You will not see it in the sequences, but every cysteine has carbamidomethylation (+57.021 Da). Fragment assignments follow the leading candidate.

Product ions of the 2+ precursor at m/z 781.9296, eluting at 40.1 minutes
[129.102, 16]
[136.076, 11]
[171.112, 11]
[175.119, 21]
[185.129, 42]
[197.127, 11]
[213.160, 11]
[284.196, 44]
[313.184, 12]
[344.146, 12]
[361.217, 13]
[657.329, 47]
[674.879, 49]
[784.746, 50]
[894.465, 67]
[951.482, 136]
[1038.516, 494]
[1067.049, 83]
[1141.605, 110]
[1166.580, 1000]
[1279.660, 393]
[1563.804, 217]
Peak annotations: 175.12 (y1), 894.47 (y8), 951.48 (y9), 1038.52 (y10), 1166.58 (y12), 1279.66 (y13), 185.13 (b2), 284.20 (b3), 171.11 (AV internal), 213.16 (VL internal), 136.08 (immonium Y)
Peptide: IAVLGASGYTGAEVVR [0.90]
Error: -1.1 ppm
Bond coverage: 7 of 15
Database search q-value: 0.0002

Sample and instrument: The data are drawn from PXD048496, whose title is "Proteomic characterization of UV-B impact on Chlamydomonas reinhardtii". Species: Chlamydomonas reinhardtii. Conditions of this sample: material: cells, membrane-enriched pellet; treatment: UV-B; time: 16 h; medium: High Salt Medium. Proteins were digested with trypsin. Tandem mass spectra were obtained on Q Exactive HF.